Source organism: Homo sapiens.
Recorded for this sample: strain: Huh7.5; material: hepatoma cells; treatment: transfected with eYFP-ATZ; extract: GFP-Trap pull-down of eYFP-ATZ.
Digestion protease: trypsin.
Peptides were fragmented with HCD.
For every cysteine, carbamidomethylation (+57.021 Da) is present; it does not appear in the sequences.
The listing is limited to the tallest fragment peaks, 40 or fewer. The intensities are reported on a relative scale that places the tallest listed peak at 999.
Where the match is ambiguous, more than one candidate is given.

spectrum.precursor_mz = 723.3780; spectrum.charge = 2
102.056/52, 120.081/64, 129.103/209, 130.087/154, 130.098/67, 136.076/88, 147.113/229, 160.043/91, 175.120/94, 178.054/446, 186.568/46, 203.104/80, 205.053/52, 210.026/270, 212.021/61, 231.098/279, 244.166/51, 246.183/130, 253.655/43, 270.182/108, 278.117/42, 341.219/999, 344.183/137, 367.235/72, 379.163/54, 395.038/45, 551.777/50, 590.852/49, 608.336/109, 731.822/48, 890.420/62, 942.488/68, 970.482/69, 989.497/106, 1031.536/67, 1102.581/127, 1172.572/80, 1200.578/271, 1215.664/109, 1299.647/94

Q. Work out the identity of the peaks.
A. imm. E = 102.056; y(1)-H2O = 129.103; y(1)-NH3 = 130.087; y(1) = 147.113; a(2) = 203.104; b(2) = 231.098; y(2) = 246.183; b(3) = 344.183; y(10)(2+) = 608.336; y(7) = 890.420; b(8) = 942.488; y(8) = 989.497; y(9) = 1102.581; b(10) = 1200.578; y(10) = 1215.664; b(11) = 1299.647

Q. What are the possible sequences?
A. TELLVDRDEEVK
Est. probability: 0.99